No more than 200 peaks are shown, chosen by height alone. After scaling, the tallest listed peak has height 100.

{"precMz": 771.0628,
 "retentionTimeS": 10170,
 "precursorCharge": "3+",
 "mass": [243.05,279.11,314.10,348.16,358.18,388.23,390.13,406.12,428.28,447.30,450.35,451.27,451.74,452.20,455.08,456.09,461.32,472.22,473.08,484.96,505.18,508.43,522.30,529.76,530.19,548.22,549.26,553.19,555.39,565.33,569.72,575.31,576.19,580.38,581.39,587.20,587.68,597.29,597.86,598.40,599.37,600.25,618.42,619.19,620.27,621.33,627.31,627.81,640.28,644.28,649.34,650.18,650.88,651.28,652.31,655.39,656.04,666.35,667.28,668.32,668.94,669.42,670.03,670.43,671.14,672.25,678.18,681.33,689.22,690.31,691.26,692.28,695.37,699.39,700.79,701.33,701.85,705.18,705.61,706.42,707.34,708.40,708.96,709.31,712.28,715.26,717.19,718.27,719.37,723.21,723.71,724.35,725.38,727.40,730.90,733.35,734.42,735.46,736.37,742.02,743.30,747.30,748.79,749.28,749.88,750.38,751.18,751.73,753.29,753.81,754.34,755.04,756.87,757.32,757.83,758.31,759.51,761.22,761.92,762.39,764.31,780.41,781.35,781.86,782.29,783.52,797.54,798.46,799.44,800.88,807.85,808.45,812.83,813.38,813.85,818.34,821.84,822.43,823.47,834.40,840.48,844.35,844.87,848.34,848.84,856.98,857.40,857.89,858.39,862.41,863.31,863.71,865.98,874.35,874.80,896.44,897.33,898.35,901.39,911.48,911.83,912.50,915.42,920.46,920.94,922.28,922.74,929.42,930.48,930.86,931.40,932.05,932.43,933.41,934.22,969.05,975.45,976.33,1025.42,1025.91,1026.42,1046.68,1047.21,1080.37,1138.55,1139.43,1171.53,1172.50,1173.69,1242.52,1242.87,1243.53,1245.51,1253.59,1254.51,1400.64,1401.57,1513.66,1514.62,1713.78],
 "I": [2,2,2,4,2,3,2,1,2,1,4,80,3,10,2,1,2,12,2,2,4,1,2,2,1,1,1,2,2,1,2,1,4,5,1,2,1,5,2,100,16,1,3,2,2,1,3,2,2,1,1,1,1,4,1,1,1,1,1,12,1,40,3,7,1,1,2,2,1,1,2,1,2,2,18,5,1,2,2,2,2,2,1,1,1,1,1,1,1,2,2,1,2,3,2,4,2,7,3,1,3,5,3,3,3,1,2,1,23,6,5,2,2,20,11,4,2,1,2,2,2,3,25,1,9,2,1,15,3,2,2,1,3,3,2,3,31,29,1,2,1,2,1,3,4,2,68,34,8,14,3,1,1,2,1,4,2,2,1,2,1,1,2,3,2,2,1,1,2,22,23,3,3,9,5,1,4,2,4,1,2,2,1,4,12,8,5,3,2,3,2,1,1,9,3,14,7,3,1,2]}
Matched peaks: 243.05 -> b2, 451.27 -> y1, 472.22 -> b4, 473.08 -> b4 13C, 580.38 -> y2-18, 581.39 -> y2-18 13C, 598.40 -> y2, 599.37 -> y2 13C, 627.31 -> b11^2, 651.28 -> b6-17, 652.31 -> b6-17 13C, 668.32 -> b6, 669.42 -> y3, 700.79 -> b12^2, 708.40 -> y9^2, 757.32 -> b13^2, 781.35 -> b7, 798.46 -> y4, 799.44 -> y4 13C, 821.84 -> b14^2, 857.40 -> b15^2, 896.44 -> b8, 897.33 -> b8 13C, 920.46 -> y13^2, 931.40 -> b16^2, 1025.42 -> b9, 1138.55 -> b10, 1139.43 -> b10 13C, 1253.59 -> b11, 1254.51 -> b11 13C, 1400.64 -> b12, 1401.57 -> b12 13C, 1513.66 -> b13, 1514.62 -> b13 13C
Peptide: NQDNPVIDEIDFLEAFK(+304.21)
Reliability: 0.99
Mods: a TMTpro tag on K17 | Calculated mass: 2310.1704 Da | Error: -1.7 ppm | Intensity explained: 53% | Bonds covered: 13 of 16 | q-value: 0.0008 | Organism: Homo sapiens | Observed mass: 2310.167 Da

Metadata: Sample organism: Homo sapiens. Chemical proteomic (activity-based protein profiling) study of bicyclopyrrolidine acrylamide stereoprobes to find proteins they engage stereoselectively in human cancer cells, leading to a TRMT112 ligand that acts only in the METTL5 complex. These runs are fractions of one TMT multiplex from protein-directed ABPP in Ramos cells pretreated with non-alkyne competitors or DMSO and then with stereomatched alkyne probes. Recorded for this sample: strain: Ramos; material: cells; extract: streptavidin enrichment of probe-labelled proteins (protein-directed ABPP); method: TMT multiplex, MS3, Orbitrap; multiplexed conditions: DMSO or competitors FWG-1A, FWG-1B, FWG-2A, FWG-2B (50 µM, 3 h) followed by alkyne probes FWG-3A, FWG-3B, FWG-4A, FWG-4B (10 µM, 1 h); fraction: 06. Protease used: trypsin. Fragmentation method: CID. MS2 resolution: low (0.5 m/z tolerance).